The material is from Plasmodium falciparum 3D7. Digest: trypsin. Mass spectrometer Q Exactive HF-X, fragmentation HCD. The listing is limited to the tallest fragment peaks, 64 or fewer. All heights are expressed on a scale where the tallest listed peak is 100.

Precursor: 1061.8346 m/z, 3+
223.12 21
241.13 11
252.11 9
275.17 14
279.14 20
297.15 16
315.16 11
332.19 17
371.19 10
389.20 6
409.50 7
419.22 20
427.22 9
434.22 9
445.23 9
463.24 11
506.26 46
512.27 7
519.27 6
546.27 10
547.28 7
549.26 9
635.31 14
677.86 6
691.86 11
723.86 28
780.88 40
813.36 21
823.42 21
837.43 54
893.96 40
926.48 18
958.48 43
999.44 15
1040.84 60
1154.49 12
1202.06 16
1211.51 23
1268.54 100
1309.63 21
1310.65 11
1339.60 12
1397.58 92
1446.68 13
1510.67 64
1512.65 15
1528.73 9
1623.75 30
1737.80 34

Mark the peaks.
275.17 (y3 +AGK), 332.19 (y4 +G), 419.22 (y5 +S), 506.26 (y6 +S), 635.31 (y7 +E), 1154.49 (y11), 1211.51 (y12 +G), 1268.54 (y13 +G), 1397.58 (y14 +E), 1510.67 (y15 +L), 1623.75 (y16 +L), 1737.80 (y17 +N), 546.27 (b4), 1309.63 (b10), 1446.68 (b11 +H), 723.86 (b11++), 780.88 (b12++ +N), 837.43 (b13++ +L), 893.96 (b14++ +L), 958.48 (b15++ +E), 1339.60 (b22++), 315.16 (y4-NH3), 252.11 (HN internal)

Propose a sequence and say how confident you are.
M[Oxidation]RLEKEIETYHNLLEGGQEDFESSGAGK - confident

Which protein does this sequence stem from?
Keratin, type I cytoskeletal 9 (KRT9, P35527, Homo sapiens), residues 445 to 472.